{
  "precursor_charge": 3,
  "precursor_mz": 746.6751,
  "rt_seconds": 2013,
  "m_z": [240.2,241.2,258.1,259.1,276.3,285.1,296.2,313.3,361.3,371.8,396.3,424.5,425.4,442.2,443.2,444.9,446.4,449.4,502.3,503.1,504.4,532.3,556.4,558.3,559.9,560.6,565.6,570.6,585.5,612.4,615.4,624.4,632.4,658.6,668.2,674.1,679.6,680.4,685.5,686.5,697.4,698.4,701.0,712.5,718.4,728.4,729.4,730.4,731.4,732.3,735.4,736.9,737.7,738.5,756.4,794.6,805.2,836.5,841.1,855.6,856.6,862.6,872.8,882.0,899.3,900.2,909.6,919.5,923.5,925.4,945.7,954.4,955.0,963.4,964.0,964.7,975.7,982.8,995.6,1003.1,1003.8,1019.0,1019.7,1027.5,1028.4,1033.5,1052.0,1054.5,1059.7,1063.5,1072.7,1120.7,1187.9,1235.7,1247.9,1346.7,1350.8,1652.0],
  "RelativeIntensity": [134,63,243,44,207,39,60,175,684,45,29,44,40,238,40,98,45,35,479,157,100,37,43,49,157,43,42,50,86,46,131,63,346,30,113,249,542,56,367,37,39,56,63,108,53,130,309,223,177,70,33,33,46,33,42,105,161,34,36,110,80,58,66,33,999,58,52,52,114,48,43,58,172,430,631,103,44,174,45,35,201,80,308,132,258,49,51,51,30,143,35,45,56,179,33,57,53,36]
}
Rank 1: LAQESTM(ox)DVEN(deam)DKQQLDEK
Confidence: 95%
Elemental formula: C90H148N24O40S
Calculated mass: 2237.0005 Da
Mass error: +1.3 ppm
Bond coverage: 13 of 18
Source protein: Myosin-1 (Myh1, Q5SX40)
Position in protein: 1068-1086
Neutral mass: 2237.003 Da
Residues whose order the peaks leave open: L1-A2, M7-D8, K13-Q14, L16-D17, E18-K19
Annotated peaks: y2-H2O (258.1) | y2 (276.3) | b3-NH3 (296.2) | b3 (313.3) | b4 (442.2) | b4+i (443.2) | y7²⁺ (444.9) | y8²⁺ (502.3) | y4 (504.4) | y9²⁺ (559.9) | b6-H2O (612.4) | y5-NH3 or y10-H2O²⁺ (615.4) | y10²⁺ (624.4) | y5 (632.4) | y11²⁺ (674.1) | y17³⁺ (685.5) | y13²⁺ (805.2) | y14²⁺ (855.6) | y15²⁺ (899.3) | y16²⁺ (963.4) | y8 (1003.8) | y17²⁺ (1027.5) | b10 (1120.7) | b11 (1235.7) | y11 (1346.7)

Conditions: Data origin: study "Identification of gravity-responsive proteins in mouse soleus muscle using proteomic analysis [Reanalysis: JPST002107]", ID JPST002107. Sample from Mus musculus. The enzyme used for digestion was trypsin. Spectra from LTQ Orbitrap Elite, fragmentation method CID. Expect fragment mass errors of up to 0.5 m/z.